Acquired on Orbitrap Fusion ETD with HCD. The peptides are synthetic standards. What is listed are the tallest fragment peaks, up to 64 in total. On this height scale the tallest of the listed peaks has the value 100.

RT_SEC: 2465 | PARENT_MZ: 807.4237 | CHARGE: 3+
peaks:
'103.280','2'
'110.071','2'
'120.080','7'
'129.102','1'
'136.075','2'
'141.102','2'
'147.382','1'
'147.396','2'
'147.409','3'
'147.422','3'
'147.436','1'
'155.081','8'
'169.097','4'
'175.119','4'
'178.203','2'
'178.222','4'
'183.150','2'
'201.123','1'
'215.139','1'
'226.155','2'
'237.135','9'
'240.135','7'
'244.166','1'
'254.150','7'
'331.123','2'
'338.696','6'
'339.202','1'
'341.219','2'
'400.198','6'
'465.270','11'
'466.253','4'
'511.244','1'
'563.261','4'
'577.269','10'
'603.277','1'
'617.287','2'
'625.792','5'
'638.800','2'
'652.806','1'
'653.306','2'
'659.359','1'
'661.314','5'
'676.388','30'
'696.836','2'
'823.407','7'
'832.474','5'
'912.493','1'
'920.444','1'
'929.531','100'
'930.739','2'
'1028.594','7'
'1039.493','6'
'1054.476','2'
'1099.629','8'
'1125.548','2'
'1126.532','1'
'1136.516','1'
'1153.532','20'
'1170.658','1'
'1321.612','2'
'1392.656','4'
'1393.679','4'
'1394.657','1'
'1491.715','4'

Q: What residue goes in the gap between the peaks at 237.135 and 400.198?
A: Between the peaks lies a gap of 163.063, matching tyrosine (Y), for which the residue mass is 163.063.

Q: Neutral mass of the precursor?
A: The neutral mass is 2419.249 Da, from (m/z − 1.00728) × 3.

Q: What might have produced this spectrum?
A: VHYYIFTDNPAAVPGVPLGPHR, probability 99%

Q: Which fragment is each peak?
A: y1 (175.119), y4 (466.253), y6 (676.388), y6++ (338.696), y8 (832.474), y9 (929.531), y9++ (465.270), y10 (1028.594), y11 (1099.629), y12 (1170.658), b2 (237.135), b3 (400.198), b4 (563.261), b6 (823.407), b8 (1039.493), b9 (1153.532), b9++ (577.269), b10++ (625.792), b11 (1321.612), b11++ (661.314), b12 (1392.656), b12++ (696.836), b13 (1491.715), y6-NH3 (659.359), y9-NH3 (912.493), b8-H2O++ (511.244), b9-NH3 (1136.516), b10-NH3++ (617.287), b11-NH3++ (652.806), a9 (1125.548), internal-PA-CO (141.102), internal-PG (155.081), internal-PA (169.097), internal-PAA (240.135), internal-VPG (254.150), internal-TDN (331.123), internal-PAAV (339.202), immonium H (110.071), immonium F (120.080), immonium Y (136.075), b11-NH3++ isotope (653.306), b12 isotope (1393.679)